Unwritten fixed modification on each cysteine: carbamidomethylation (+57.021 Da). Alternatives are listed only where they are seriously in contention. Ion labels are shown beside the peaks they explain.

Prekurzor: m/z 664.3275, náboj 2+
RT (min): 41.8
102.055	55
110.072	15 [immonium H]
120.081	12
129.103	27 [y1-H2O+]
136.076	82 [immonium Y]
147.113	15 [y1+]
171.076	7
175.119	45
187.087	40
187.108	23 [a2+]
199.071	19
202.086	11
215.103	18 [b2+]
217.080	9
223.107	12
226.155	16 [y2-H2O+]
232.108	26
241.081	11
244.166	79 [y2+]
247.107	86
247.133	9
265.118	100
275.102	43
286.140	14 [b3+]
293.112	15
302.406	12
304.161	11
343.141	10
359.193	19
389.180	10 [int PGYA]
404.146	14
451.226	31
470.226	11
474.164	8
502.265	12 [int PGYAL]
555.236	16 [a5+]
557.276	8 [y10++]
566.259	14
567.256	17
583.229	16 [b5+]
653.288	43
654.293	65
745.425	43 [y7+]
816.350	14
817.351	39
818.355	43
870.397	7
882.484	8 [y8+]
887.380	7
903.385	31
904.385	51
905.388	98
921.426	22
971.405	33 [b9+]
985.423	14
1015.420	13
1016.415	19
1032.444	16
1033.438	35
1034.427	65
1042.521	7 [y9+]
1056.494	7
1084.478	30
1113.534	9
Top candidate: DVACHPGYALPK
Confidence in the match: 99%
Error: +1.0 ppm
Share of listed intensity explained: 26%
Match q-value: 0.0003
Organism: Homo sapiens
Neutral mass: 1326.640 Da
Cleavage: one end was not made by the enzyme
Residues the ladder does not order: D1-V2, P6-A9

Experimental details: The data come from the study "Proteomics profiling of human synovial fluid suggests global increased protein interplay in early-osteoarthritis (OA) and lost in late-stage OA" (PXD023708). The sample was sourced from Homo sapiens. Recorded for this sample: material: synovial fluid; clinical group: knee osteoarthritis. enzyme=trypsin. Precursors were fragmented using HCD; instrument: Q Exactive HF-X.